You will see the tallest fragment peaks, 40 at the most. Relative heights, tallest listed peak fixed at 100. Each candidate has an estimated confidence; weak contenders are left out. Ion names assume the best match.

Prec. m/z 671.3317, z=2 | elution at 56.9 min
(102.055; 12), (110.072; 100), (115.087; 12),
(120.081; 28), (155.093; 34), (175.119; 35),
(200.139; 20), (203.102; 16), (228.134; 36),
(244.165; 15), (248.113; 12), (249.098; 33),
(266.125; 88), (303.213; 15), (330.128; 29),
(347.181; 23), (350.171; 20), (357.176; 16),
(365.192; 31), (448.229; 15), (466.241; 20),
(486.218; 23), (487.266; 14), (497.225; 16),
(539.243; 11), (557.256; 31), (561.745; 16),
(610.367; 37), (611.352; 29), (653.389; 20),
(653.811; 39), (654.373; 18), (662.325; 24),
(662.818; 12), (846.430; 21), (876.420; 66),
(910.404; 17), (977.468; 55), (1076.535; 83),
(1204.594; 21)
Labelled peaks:
175.119,y1+ +R
487.266,y5+
876.420,y8+ +PYE
977.468,y9+ +T
1076.535,y10+ +V
1204.594,y11+ +Q
266.125,b2+ +HQ
365.192,b3+ +V
466.241,b4+ +T
248.113,b2-H2O+
249.098,b2-NH3+
347.181,b3-H2O+
448.229,b4-H2O+
662.325,parent-H2O++
662.818,parent-NH3++
200.139,int(QV-CO)
228.134,int(QV)
102.055,imm. E
110.072,imm. H
Proposed peptide: HQVTPYEGASPR
Estimated probability: 99%
Formula: C58H88N18O19
Precursor mass error: +1.1 ppm
Explained intensity: 60%
Bonds covered: 6 of 11
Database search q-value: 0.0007
Observed mass: 1340.649 Da

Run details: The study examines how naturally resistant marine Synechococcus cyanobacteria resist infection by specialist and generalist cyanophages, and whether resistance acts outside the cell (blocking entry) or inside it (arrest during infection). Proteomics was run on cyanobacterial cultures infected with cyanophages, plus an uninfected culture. Sample details: organism: Synechococcus; treatment: cyanophage infection. Digest: trypsin. Fragmentation was carried out by HCD, with Q Exactive as the instrument.